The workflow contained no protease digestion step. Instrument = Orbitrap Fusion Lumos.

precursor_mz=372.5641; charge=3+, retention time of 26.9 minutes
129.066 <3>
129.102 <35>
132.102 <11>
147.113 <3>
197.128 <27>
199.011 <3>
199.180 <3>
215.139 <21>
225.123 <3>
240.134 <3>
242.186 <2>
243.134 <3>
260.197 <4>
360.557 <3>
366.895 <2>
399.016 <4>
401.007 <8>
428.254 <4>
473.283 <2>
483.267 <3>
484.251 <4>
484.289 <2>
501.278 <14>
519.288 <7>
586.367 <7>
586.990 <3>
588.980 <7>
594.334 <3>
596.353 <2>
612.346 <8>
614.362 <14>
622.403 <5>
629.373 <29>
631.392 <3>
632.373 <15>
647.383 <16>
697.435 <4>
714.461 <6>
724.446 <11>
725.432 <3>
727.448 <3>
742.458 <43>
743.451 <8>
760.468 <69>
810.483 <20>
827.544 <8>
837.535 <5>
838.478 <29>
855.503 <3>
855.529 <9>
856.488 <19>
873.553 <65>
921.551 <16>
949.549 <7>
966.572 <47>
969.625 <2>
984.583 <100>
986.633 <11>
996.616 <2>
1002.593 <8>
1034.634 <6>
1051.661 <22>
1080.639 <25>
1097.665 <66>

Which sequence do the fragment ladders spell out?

Precursor (3+) at m/z 372.5641: neutral mass 1114.670 Da.

y series, read from the C-terminus, starting from water plus a proton (19.018):
y1 132.102: +113.084 = L/I
y2 260.197: +128.095 = K
y? 632.373: +372.176 = a mass that would fit W + W
y? 760.468: +128.095 = K
y? 873.553: +113.085 = L/I
y? 986.633: +113.080 = L/I
The gap from the last y ion to the whole peptide (MH+) is 129.04, which corresponds to E

b series, N-terminal end first, starting from the mass of a proton (1.007):
b2 243.134: +242.127 = a gap, perhaps E + L/I, or K + N
b? 727.448: +484.314 = a gap, left open
b? 856.488: +129.040 = E
b? 984.583: +128.095 = K
MH+ - H2O - last b ion: 113.08 = L/I

Joining the ladders at b 727.448 and y 632.373: 243.14 = a gap, perhaps D + K, or R + S

These steps get as far as ELLK(243.14 Da)EKL, leaving the gaps open. Mass does not tell L from I, so L stands for either.

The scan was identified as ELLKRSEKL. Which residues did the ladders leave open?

243.14 = RS (calculated 243.133)
Whole peptide: calculated 1114.671 Da, measured 1114.670.

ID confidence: very strong
Annotation: y1 132.102, y2 260.197, y5 632.373, y6 760.468, y7 873.553, y8 986.633, b2 243.134, b6 727.448, b7 856.488, b8 984.583, y2-H2O 242.186, y5-H2O 614.362, y6-H2O 742.458, b2-H2O 225.123, b5-H2O 622.403, b7-H2O 838.478, b8-H2O 966.572, a2 215.139, int KRSE 501.278